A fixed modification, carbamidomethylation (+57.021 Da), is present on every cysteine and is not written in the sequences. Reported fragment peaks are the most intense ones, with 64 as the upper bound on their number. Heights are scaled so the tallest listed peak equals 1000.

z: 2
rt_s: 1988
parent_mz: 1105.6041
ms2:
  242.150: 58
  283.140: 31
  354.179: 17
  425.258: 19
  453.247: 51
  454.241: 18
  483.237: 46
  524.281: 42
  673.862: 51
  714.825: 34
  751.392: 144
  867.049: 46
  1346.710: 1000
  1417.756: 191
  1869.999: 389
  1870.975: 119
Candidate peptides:
* AAVVPGQAVAPPCKIPASVSYK | toss-up
Neutral mass: 2209.194 Da
Fragment assignments: 751.39 y7+; 1417.76 y13+; 1870.00 y18+; 242.15 b3+; 1346.71 b14+; 673.86 b14++; 283.14 PGQ internal; 354.18 PGQA internal; 453.25 PGQAV internal; 483.24 PPCK internal; 524.28 PGQAVA internal

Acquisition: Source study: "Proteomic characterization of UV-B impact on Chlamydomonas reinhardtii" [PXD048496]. The sample under study is from Chlamydomonas reinhardtii. Sample details: material: cells, membrane-enriched pellet; treatment: UV-B; time: 16 h; medium: High Salt Medium. Digestion was done with trypsin. The spectra were recorded on Q Exactive HF.